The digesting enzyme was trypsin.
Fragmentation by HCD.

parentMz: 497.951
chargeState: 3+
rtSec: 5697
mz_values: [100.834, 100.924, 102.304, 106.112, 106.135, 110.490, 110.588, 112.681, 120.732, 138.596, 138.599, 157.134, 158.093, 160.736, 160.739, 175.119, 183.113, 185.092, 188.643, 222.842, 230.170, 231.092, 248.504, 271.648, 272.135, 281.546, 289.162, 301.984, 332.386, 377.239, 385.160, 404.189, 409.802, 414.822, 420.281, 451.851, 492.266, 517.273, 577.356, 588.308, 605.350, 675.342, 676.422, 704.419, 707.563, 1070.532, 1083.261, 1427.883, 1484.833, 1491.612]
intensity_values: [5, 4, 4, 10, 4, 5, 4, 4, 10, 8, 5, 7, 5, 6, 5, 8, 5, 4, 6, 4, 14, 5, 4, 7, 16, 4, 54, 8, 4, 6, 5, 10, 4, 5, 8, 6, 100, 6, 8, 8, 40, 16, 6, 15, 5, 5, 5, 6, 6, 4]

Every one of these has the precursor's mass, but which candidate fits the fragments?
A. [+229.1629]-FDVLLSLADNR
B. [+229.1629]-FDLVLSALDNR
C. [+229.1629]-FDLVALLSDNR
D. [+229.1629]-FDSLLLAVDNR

B, sequence [+229.1629]-FDLVLSALDNR. In terms of matched b and y ions, the counts are 8 for A, 10 for B, 7 for C and 5 for D.

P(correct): 99%
Fragment ions: 158.093 [y1-NH3+]; 175.119 [y1+]; 230.170 [intact tag]; 272.135 [y2-NH3+]; 289.162 [y2+]; 377.239 [b1+]; 404.189 [y3+]; 492.266 [b2+]; 517.273 [y4+]; 577.356 [a3+]; 588.308 [y5+]; 605.350 [b3+]; 675.342 [y6+]; 676.422 [a4+]; 704.419 [b4+]